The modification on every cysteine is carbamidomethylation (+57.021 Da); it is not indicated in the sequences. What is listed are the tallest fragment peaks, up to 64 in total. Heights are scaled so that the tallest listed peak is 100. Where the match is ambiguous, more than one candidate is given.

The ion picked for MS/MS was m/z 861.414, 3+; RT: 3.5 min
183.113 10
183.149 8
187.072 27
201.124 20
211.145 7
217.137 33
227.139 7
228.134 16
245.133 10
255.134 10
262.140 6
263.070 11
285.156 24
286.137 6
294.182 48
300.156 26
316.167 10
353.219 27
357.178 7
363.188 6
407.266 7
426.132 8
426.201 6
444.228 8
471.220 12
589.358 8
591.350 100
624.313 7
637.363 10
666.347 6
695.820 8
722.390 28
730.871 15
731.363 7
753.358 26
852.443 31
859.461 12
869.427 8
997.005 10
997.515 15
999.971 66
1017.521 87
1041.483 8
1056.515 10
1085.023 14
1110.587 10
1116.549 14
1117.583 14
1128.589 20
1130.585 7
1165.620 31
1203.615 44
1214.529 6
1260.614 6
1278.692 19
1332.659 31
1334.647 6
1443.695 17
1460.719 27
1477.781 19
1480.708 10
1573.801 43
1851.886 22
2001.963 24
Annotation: 294.182 -> y2; 407.266 -> y3; 591.350 -> y5; 722.390 -> y6; 859.461 -> y7; 1017.521 -> y9; 1203.615 -> y11; 1332.659 -> y12; 1460.719 -> y13; 730.871 -> y13^2; 1573.801 -> y14; 1851.886 -> y16; 999.971 -> y17^2; 1056.515 -> y18^2; 1085.023 -> y19^2; 187.072 -> b2; 300.156 -> b3; 471.220 -> b5; 1443.695 -> y13-NH3; 183.113 -> int. SI-H2O; 201.124 -> int. SI; 228.134 -> int. LN; 263.070 -> int. M[Oxidation]D; 285.156 -> int. LNG; 426.132 -> int. M[Oxidation]DY
Leading candidate: DALNGIM[Oxidation]DYLQESVGTHMPSIFK
Est. probability: 0.99
PTMs: oxidation on M7 | Elemental formula: C113H176N28O37S2 | Theoretical neutral mass: 2581.2193 Da | Matched intensity: 60% | Bond coverage: 16 of 22 | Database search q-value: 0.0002 | Measured neutral mass: 2581.220 Da

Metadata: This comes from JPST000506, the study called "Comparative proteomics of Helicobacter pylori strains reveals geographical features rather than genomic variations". Sample details: organism: Helicobacter pylori. Digestion was done with trypsin.